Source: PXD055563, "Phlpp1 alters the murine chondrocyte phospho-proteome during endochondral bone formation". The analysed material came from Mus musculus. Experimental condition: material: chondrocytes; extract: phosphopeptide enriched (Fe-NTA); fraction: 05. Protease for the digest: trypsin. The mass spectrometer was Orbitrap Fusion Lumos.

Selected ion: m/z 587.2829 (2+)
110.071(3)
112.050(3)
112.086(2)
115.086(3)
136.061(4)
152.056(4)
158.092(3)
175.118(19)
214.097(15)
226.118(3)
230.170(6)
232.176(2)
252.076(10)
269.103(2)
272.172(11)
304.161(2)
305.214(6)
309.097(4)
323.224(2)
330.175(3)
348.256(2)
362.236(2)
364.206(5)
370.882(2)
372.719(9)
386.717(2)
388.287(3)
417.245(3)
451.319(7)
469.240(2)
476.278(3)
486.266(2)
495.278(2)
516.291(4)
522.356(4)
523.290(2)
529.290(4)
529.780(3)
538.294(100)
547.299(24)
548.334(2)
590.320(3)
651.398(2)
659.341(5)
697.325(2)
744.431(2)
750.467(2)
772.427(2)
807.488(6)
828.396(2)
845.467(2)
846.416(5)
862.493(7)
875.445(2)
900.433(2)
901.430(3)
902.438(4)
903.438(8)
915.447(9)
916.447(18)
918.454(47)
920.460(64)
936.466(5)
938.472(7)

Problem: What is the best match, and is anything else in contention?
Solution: (tmtpro)-GNNS(ph)LER - almost certain

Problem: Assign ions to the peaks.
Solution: 112.086 immonium R-NH3, 158.092 y1-NH3+, 175.118 y1+, 304.161 y2+, 305.214 cleaved tag, 362.236 b1+, 417.245 y3+, 476.278 b2+, 486.266 y4-H3PO4+, 538.294 parent-H3PO4++, 590.320 b3+, 659.341 b4-H3PO4+, 772.427 b5-H3PO4+

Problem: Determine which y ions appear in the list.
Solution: y1, y2 and y3.

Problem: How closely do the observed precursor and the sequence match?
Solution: The m/z should be 587.2829 in theory, so the error is +0.1 ppm.